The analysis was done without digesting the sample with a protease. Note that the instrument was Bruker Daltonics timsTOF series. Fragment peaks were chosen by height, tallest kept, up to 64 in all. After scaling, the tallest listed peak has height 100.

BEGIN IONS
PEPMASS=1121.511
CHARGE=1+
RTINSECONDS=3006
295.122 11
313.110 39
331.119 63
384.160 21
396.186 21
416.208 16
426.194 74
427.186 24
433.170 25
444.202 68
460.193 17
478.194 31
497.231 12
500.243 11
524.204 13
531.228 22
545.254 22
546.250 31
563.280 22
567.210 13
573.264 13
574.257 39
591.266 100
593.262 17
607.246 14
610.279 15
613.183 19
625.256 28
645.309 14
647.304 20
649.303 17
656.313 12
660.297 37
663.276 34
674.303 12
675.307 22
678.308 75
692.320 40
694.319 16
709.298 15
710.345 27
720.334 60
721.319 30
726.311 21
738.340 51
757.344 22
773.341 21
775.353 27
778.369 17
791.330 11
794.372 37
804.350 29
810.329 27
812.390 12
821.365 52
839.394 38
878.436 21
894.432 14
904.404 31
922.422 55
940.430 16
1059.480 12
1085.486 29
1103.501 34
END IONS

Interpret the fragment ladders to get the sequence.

Precursor m/z 1121.511, charge 1+, neutral mass 1120.504 Da.

y series from the C-terminal end, starting value H2O + H+ (19.018):
y ion 384.160: +365.142 = a stretch of undetermined residues
y ion 531.228: +147.068 = F
y ion 678.308: +147.080 = F
Between the last y ion and the whole peptide (MH+): 443.20 = a stretch of undetermined residues

The b series is read from the N-terminus and starts from a proton (1.007):
b ion 331.119: +330.112 = a stretch of undetermined residues
b ion 444.202: +113.083 = L/I
b ion 591.266: +147.064 = F
b ion 738.340: +147.074 = F
b ion 839.394: +101.054 = T
b ion 940.430: +101.036 = T
End of the b ladder to MH+ - H2O: 163.07 = Y

Combined: (330.112 Da)LFFTTY. These steps give only the mass of each gap. L = Leu or Ile.

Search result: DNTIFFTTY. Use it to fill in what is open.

- DNT: calculated 330.118, observed 330.112
The whole peptide comes to 1120.508 Da, against 1120.504 measured.

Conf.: very high
Ion assignments: 384.16 y3+, 531.23 y4+, 678.31 y5+, 331.12 b3+, 444.20 b4+, 591.27 b5+, 738.34 b6+, 839.39 b7+, 940.43 b8+, 660.30 y5-H2O+, 426.19 b4-H2O+, 427.19 b4-NH3+, 573.26 b5-H2O+, 574.26 b5-NH3+, 720.33 b6-H2O+, 721.32 b6-NH3+, 821.37 b7-H2O+, 922.42 b8-H2O+, 416.21 a4+, 563.28 a5+, 710.35 a6+, 1103.50 p-H2O+, 396.19 FFT internal, 497.23 FFTT internal